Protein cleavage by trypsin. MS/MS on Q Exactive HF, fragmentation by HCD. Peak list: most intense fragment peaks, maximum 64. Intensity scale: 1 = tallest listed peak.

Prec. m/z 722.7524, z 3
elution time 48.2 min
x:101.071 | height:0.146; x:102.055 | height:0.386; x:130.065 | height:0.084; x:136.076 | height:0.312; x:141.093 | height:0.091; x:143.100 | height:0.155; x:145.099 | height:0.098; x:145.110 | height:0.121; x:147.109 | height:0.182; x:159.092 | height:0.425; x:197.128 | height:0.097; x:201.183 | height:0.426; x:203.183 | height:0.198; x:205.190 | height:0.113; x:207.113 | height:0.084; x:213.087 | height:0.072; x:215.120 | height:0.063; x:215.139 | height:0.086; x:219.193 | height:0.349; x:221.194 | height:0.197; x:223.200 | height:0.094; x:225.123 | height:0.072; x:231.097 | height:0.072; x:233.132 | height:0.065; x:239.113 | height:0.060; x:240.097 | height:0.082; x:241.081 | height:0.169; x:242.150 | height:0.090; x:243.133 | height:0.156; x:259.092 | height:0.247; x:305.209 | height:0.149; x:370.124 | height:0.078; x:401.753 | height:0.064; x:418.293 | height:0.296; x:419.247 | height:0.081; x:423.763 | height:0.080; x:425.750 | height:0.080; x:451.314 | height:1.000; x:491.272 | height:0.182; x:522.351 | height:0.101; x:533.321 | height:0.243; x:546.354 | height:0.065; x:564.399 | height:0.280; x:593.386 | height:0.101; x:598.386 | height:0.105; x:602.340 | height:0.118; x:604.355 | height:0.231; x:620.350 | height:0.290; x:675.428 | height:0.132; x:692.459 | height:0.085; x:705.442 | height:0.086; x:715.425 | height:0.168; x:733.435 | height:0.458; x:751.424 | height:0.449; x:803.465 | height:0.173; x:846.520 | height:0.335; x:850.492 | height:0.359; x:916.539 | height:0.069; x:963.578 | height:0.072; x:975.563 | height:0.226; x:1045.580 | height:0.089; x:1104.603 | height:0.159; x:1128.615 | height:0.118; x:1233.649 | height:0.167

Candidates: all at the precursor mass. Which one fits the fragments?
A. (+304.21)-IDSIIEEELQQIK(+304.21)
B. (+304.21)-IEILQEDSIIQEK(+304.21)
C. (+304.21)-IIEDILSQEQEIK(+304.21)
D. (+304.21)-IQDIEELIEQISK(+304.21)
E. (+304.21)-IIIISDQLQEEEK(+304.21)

A, namely (+304.21)-IDSIIEEELQQIK(+304.21). Matches among the b and y ions: 11 for A, 2 for B, 3 for C, 3 for D and 2 for E.

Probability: 0.99
Peak identities: 451.314 -> y1, 564.399 -> y2, 692.459 -> y3, 418.293 -> b1, 533.321 -> b2, 620.350 -> b3, 733.435 -> b4, 846.520 -> b5, 975.563 -> b6, 1104.603 -> b7, 1233.649 -> b8, 675.428 -> y3-17, 602.340 -> b3-18, 715.425 -> b4-18, 705.442 -> a4, 101.071 -> Imm-Q, 102.055 -> Imm-E, 305.209 -> intact tag